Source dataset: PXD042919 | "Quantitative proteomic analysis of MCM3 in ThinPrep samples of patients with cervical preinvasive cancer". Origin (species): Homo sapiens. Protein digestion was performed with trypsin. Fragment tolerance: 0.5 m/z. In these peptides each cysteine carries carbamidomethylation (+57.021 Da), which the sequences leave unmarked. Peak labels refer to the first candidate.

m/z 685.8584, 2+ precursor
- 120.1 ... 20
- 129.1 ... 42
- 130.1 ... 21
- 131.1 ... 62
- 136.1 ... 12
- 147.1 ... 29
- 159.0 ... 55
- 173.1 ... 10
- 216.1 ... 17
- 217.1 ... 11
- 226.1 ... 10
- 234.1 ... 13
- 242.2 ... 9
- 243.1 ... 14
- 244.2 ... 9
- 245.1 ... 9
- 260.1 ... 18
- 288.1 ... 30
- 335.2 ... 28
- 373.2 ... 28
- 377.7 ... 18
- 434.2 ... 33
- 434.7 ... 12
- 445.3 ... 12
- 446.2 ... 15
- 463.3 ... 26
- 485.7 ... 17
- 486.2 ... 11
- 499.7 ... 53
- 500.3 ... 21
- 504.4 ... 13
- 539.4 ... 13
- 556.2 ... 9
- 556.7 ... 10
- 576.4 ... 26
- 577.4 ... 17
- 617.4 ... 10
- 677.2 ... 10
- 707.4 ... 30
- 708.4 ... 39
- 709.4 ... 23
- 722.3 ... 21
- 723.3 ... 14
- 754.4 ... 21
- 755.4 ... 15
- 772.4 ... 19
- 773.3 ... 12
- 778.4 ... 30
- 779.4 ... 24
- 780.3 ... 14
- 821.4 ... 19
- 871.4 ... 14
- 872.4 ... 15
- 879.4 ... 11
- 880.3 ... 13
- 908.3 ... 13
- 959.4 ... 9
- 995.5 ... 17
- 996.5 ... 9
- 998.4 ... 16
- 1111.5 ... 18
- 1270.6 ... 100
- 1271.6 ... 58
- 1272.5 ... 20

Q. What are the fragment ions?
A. 147.1 [y1], 260.1 [y2], 504.4 [y4], 617.4 [y5], 754.4 [b6], 434.2 [b7(2+)], 1111.5 [b9], 242.2 [y2-18], 243.1 [y2-17], 129.1 [a1 or y1-18], 373.2 [b3 or y3], 499.7 [y8(2+) or b8(2+)], 998.4 [b8 or y8]

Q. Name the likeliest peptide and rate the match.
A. RTDEHDLMLLK
Conf.: 98%

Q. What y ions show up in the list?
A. y1, y2, y4 and y5.